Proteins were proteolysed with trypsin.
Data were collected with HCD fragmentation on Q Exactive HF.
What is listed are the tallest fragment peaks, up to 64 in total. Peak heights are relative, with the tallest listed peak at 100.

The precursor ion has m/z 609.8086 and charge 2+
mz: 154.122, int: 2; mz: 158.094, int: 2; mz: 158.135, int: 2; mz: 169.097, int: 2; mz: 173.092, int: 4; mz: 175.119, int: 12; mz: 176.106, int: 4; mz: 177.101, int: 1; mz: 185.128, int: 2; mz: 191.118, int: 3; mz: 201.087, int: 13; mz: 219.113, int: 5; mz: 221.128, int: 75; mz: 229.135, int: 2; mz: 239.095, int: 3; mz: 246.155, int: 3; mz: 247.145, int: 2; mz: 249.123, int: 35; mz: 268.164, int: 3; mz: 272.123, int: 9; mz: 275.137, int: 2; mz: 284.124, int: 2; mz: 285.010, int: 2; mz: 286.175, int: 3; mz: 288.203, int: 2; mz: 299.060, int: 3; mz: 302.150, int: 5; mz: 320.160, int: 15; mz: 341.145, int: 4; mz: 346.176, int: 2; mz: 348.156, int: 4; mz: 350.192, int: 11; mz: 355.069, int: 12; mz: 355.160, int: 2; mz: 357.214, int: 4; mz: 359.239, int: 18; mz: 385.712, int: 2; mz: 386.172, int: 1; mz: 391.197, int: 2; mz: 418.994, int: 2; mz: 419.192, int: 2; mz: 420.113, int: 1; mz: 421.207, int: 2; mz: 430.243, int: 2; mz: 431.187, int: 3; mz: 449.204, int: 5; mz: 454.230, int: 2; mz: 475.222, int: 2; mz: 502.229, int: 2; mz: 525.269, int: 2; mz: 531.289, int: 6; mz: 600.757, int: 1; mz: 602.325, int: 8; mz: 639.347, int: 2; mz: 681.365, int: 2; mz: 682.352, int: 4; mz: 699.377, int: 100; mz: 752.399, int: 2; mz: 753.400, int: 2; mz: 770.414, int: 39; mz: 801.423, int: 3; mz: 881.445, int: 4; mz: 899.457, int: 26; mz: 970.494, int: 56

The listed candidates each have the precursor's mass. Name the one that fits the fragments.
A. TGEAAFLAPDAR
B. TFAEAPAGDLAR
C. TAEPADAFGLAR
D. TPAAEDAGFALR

B, sequence TFAEAPAGDLAR.

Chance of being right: 99%
Ion assignments: 175.119 y1; 246.155 y2; 359.239 y3; 531.289 y5; 602.325 y6; 699.377 y7; 350.192 y7(2+); 770.414 y8; 385.712 y8(2+); 899.457 y9; 970.494 y10; 249.123 b2; 320.160 b3; 449.204 b4; 158.094 y1-17; 681.365 y7-18; 682.352 y7-17; 752.399 y8-18; 881.445 y9-18; 302.150 b3-18; 431.187 b4-18; 502.229 b5-18; 221.128 a2; 421.207 a4; 169.097 AP internal; 173.092 AE-28 internal; 185.128 LA internal; 191.118 FA-28 internal; 201.087 AE internal; 219.113 FA internal; 272.123 AEA internal; 341.145 PAGD internal; 348.156 FAE internal; 419.192 FAEA internal; 454.230 PAGDL internal; 525.269 PAGDLA internal